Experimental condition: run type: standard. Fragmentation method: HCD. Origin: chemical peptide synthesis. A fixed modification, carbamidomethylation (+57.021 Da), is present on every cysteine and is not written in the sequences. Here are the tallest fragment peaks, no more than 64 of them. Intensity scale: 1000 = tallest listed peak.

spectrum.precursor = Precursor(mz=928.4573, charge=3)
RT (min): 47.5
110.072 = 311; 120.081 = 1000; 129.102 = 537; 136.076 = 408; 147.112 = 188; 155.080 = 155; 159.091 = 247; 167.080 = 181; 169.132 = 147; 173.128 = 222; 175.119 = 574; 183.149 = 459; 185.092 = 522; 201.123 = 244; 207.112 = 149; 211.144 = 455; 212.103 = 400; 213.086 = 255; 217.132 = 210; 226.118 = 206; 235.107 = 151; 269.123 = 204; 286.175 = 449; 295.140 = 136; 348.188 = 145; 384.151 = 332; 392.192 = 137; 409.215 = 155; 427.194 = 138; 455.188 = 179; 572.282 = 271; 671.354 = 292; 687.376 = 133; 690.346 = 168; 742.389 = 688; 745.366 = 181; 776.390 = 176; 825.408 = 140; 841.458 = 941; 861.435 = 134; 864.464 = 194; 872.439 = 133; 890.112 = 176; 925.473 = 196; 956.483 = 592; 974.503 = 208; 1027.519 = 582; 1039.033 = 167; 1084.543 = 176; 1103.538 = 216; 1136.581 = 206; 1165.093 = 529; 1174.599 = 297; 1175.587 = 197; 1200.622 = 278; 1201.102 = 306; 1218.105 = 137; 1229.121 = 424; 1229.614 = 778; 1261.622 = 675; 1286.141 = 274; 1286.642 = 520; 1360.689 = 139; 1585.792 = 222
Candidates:
1. DPNGAGSEWRKPGAVSFADVAVYFSR 0.99
Modifications: none
Precursor error: +1.3 ppm
Matched intensity: 66%
Cleavages seen: 18 of 25
Observed mass: 2782.350 Da
Residues the ladder does not order: S7-K11, P12-A14, F24-S25
Ions assigned:
imm F	120.081
imm Y	136.076
int(PG)	155.080
imm W	159.091
y1	175.119
a2	185.092
int(SF-CO)	207.112
int(PN)	212.103
b2	213.086
int(PGA)	226.118
int(SF)	235.107
int(PNG)	269.123
b4	384.151
y3-NH3	392.192
y3	409.215
a5	427.194
b5	455.188
y4	572.282
y5	671.354
y6	742.389
y7	841.458
y25^3	890.112
y8	956.483
y9	1027.519
y19-NH3^2	1084.543
y20^2	1136.581
y21^2	1165.093
y10	1174.599
y23^2	1229.121
y23^2 isotope	1229.614
y11	1261.622
y24^2	1286.141
y24^2 isotope	1286.642
y12	1360.689
y15	1585.792